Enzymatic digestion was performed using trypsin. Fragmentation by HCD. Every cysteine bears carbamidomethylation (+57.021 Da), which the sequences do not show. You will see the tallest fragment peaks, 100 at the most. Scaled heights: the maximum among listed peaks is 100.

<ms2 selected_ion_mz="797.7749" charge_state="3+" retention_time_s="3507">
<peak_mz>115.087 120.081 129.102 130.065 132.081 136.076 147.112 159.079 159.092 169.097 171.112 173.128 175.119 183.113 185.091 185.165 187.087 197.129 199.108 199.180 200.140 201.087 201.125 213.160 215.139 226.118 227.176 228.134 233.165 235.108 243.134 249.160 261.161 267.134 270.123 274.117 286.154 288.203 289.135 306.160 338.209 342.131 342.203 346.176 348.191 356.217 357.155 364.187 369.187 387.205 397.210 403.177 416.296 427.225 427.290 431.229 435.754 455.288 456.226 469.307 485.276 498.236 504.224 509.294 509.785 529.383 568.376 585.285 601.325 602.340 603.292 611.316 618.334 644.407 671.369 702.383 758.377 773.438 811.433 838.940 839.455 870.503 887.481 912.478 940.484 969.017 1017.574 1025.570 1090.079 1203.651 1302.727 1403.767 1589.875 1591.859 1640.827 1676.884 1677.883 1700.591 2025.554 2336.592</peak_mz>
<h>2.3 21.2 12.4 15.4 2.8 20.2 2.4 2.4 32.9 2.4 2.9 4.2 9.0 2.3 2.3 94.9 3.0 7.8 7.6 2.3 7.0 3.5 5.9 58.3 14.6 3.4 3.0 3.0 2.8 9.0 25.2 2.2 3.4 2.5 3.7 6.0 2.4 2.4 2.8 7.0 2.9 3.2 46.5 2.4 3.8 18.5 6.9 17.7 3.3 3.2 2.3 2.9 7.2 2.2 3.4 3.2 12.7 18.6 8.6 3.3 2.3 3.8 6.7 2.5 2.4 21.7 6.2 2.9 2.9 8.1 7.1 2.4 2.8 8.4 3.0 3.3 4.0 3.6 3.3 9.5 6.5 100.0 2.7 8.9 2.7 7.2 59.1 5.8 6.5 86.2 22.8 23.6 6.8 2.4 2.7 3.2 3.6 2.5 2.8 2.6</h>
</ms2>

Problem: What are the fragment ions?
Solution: y(1) +R at 175.119; y(2) +I at 288.203; y(3) +K at 416.296; y(4) +I at 529.383; y(5) +D at 644.407; y(6) +E at 773.438; y(7) +P at 870.503; y(7)++ at 435.754; y(8) +F at 1017.574; y(8)++ at 509.294; y(9) +W at 1203.651; y(9)++ at 602.340; y(10) +V at 1302.727; y(11) +T at 1403.767; y(11)++ at 702.383; y(12) +W at 1589.875; y(13) +S at 1676.884; y(13)++ at 838.940; y(14)++ +F at 912.478; y(15)++ +L at 969.017; y(16)++ +I at 1025.570; y(17)++ +E at 1090.079; b(2) +VI at 213.160; b(3) +E at 342.203; b(4) +I at 455.288; b(5) +L at 568.376; y(3)-NH3++ at 200.140; a(2) at 185.165; a(4) at 427.290; int(TV-CO) at 173.128; int(TV-H2O) at 183.113; int(IL-CO) at 199.180; int(TV) at 201.125; int(IE-CO) at 215.139; int(IL) at 227.176; int(LF-CO) at 233.165; int(FS) at 235.108; int(IE) at 243.134; int(LF) at 261.161; int(SW) at 274.117; int(VW) at 286.154; int(IEI-H2O) at 338.209; int(PED) at 342.131; int(LFS) at 348.191; int(IEI) at 356.217; int(WTV) at 387.205; F immonium at 120.081; W immonium at 159.092; y(13) isotope at 1677.883

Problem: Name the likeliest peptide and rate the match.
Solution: VIEILFSWTVWFPEDIKIR
P(correct): 0.99
Alternatives: none

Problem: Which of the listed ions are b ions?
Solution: b2, b3, b4 and b5.

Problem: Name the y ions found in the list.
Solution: y1, y2, y3, y4, y5, y6, y7, y8, y9, y10, y11, y12, y13, y14, y15, y16 and y17.